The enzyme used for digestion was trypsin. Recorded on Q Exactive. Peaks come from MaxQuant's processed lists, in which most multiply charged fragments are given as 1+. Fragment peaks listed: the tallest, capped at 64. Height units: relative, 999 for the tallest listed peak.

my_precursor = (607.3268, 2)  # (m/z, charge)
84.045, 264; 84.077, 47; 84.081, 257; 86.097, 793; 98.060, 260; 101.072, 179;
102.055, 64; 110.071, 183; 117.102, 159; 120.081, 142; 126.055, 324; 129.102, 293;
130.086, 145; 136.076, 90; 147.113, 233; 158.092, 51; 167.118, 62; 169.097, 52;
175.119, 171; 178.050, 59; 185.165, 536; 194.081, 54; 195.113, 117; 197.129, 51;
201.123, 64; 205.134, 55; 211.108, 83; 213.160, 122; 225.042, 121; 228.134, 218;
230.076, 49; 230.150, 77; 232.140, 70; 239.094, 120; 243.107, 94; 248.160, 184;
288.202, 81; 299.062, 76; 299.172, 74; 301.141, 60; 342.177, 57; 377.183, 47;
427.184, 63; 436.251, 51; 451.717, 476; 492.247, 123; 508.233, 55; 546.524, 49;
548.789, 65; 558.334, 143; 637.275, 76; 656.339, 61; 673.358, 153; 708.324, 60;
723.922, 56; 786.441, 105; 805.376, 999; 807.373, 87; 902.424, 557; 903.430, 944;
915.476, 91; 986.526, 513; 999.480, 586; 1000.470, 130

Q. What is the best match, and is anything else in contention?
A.
1. VQAELDQVVGR [0.90]

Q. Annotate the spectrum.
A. Imm-E-H2O at 84.045, Imm-L/I at 86.097, Imm-Q at 101.072, Imm-E at 102.055, y1-NH3 at 158.092, y1 at 175.119, b2-NH3 at 211.108, b2 at 228.134, y2 at 232.140, b3 at 299.172, y10-H2O 2+ at 548.789, y5 at 558.334, y6-NH3 at 656.339, y6 at 673.358, y7 at 786.441, y8 at 915.476, y9 at 986.526